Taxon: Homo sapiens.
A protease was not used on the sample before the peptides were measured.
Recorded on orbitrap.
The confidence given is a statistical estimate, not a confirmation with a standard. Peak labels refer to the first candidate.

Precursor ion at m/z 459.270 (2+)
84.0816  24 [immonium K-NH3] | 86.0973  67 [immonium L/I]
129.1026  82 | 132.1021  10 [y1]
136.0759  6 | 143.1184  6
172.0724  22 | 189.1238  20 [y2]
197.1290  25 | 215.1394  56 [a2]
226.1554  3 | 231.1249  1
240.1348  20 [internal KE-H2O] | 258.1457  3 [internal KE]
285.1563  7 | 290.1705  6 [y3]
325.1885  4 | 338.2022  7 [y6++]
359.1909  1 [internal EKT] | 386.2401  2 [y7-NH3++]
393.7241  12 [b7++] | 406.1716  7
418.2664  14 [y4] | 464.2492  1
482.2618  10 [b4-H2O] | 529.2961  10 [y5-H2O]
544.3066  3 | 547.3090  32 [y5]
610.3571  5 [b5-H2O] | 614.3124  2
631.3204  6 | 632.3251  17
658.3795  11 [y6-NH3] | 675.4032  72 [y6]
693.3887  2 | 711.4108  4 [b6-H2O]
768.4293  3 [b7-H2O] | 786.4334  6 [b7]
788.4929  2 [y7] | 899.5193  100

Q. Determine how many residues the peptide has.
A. It contains 8 residues.

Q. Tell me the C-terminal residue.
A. Leucine or isoleucine (L/I).

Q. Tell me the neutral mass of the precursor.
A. 916.525 Da = 2 × (m/z − 1.00728).

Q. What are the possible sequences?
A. EIKEKTGL [secure]

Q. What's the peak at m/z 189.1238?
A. m/z 189.1238 = y2; the last 2 residues (GL), charge 1+.

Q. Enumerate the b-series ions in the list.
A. b7.